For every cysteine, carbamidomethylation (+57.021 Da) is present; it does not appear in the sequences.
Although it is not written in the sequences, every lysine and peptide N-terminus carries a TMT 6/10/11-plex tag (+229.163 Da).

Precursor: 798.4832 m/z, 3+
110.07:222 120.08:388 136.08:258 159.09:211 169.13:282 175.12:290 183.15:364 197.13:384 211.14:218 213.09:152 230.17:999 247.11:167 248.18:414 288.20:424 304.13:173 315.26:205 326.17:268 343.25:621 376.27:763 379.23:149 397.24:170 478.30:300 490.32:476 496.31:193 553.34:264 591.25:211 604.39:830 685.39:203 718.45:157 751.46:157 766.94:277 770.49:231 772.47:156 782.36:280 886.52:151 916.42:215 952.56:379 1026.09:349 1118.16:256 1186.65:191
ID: IFPELEIDKVEFVK
Match probability: 99%
Other candidates: -
Calculated monoisotopic mass: 2392.4226 Da | Mass error: +2.1 ppm | Intensity explained: 47% | Bond coverage: 8 of 13 | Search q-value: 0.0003 | Protein match: Large ribosomal subunit protein uL5 (rplE, A0A6P1ZE47) | Position in protein: 137-150 | Species: Oceanidesulfovibrio marinus | Observed mass: 2392.428 Da
Ions assigned: {"imm F": 120.08, "whole tag": 230.17, "a1": 315.26, "b1": 343.25, "y1": 376.27, "b2": 490.32, "y6^2+": 604.39, "y8^2+": 718.45, "y4": 751.46, "b9^2+": 772.47, "b11^2+": 886.52, "y12^2+": 952.56, "y13^2+": 1026.09, "b8": 1186.65}

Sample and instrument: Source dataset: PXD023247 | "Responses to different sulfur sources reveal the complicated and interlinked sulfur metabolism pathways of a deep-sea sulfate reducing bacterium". The material is from Oceanidesulfovibrio marinus. Recorded for this sample: run type: fraction series; strain: CS1; material: cells. The proteins underwent trypsin digestion. Acquired on Q Exactive Plus with HCD.